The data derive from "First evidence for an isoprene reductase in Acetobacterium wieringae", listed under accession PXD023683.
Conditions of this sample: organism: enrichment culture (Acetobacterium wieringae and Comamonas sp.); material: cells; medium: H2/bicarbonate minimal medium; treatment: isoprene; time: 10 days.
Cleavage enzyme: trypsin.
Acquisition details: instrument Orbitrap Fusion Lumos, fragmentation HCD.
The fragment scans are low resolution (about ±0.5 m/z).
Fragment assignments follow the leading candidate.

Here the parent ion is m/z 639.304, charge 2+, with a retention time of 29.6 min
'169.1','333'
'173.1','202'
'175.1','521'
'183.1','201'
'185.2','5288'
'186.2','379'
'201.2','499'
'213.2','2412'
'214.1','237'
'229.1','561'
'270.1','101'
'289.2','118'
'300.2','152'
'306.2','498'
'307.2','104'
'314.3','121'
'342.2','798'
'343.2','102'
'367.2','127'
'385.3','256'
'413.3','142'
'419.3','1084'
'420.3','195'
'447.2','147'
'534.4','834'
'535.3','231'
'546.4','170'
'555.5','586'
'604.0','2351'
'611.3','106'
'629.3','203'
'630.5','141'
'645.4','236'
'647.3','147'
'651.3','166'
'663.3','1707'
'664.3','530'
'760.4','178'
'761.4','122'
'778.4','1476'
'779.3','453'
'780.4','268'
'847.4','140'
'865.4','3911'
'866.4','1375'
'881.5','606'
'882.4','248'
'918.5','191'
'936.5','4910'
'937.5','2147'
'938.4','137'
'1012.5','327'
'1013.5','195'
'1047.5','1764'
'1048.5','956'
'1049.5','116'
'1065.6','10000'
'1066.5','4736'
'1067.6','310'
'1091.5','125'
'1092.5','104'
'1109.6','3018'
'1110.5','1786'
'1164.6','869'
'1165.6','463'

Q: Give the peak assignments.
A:
- y1 +R, 175.1
- y2 +M, 306.2
- y3 +I, 419.3
- y4 +D, 534.4
- y5 +E, 663.3
- y6 +D, 778.4
- y7 +S, 865.4
- y8 +A, 936.5
- y9 +E, 1065.6
- y10 +V, 1164.6
- b2 +LV, 213.2
- b3 +E, 342.2
- y5-H2O, 645.4
- y9-H2O, 1047.5
- a2, 185.2
- a4, 385.3
- y3 M+1, 420.3
- y4 M+1, 535.3
- y5 M+1, 664.3
- y6 M+1, 779.3
- y7 M+1, 866.4
- y8 M+1, 937.5
- y9 M+1, 1066.5
- y10 M+1, 1165.6

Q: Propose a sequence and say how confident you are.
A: LVEASDEDIMR 0.99

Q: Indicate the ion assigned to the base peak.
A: That's y9 at m/z 1065.6, in other words the last 9 residues (EASDEDIMR), charge 1+.

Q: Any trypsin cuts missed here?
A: Zero missed sites.

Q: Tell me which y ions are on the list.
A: y1, y2, y3, y4, y5, y6, y7, y8, y9 and y10.

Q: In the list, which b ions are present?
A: b2 and b3.